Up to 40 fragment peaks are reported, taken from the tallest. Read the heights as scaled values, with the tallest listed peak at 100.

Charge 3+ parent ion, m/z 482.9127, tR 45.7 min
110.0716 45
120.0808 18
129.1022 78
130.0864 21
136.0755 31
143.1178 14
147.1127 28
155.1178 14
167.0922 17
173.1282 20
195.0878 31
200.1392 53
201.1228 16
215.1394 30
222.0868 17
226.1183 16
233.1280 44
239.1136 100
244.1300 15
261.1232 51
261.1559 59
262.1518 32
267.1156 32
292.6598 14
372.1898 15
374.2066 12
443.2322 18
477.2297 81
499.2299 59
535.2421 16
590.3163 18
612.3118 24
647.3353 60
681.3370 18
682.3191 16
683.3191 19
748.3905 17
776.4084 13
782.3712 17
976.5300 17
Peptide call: THPYISTGLSENK (confidence 99%)
Mods: none
Molecular formula: C63H99N17O22
Monoisotopic mass: 1445.7151 Da
Mass error: +0.8 ppm
Intensity explained: 66%
Taxon: Helicobacter cinaedi
Measured neutral mass: 1445.716 Da
Order not fixed by the main ion series: T1-H2, P3-Y4, S6-T7, S10-E11
Matched peaks:
m/z 147.1127: y1+
m/z 261.1559: y2+
m/z 477.2297: y4+
m/z 590.3163: y5+
m/z 647.3353: y6+
m/z 239.1136: b2+
m/z 499.2299: b4+
m/z 612.3118: b5+
m/z 129.1022: y1-H2O+
m/z 130.0864: y1-NH3+
m/z 244.1300: y2-NH3+
m/z 372.1898: y3-H2O+
m/z 681.3370: b6-H2O+
m/z 173.1282: int. IS-CO
m/z 201.1228: int. IS
m/z 233.1280: int. PY-CO
m/z 261.1232: int. PY
m/z 374.2066: int. PYI
m/z 110.0716: immonium H
m/z 136.0755: immonium Y

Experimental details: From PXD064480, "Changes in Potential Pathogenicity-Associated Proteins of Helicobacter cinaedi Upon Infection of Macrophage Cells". The sample was sourced from Helicobacter cinaedi CCUG 18818 = ATCC BAA-847. Experimental condition: strain: ATCC BAA-847. The proteins underwent trypsin digestion. The mass spectrometer was Q Exactive HF.